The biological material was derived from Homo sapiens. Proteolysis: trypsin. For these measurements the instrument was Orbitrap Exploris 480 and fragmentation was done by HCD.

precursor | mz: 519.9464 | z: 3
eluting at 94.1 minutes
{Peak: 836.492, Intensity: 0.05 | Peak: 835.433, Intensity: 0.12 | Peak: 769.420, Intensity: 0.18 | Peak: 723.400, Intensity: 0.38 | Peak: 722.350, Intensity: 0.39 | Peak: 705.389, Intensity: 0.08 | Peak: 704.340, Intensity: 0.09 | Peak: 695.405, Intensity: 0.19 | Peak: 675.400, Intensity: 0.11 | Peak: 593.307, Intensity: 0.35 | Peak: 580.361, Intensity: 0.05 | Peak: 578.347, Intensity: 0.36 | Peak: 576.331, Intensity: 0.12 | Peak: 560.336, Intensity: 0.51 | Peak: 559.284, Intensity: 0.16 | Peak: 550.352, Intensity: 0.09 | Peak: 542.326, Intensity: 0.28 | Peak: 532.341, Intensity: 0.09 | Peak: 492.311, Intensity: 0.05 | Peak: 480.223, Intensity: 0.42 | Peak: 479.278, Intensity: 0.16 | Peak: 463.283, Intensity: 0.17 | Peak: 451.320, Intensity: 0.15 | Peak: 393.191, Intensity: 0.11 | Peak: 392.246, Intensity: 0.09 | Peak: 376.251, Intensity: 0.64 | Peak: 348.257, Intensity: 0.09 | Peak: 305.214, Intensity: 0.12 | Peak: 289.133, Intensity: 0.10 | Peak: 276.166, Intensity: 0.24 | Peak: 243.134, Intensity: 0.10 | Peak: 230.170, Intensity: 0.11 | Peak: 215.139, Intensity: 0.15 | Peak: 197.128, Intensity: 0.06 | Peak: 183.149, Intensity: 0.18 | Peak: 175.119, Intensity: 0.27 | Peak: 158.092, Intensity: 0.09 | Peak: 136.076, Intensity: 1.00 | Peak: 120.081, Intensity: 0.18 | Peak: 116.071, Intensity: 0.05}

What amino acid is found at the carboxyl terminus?
The residue is arginine (R).

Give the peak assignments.
175.119 y1 +R; 393.191 y3 +SM; 480.223 y4 +S; 593.307 y5 +I; 722.350 y6 +E; 835.433 y7 +L; 376.251 b1 +(+304.21)-A; 560.336 b3 +PS; 723.400 b4 +Y; 158.092 y1-NH3; 289.133 y2-NH3; 704.340 y6-H2O; 542.326 b3-H2O; 705.389 b4-H2O; 348.257 a1; 532.341 a3; 695.405 a4; 215.139 int LE-CO; 243.134 int LE; 136.076 immonium Y; 305.214 whole tag

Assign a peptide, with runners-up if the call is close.
(+304.21)-APSYLEISSMR
Match probability: 99%
Alternative assignments: none found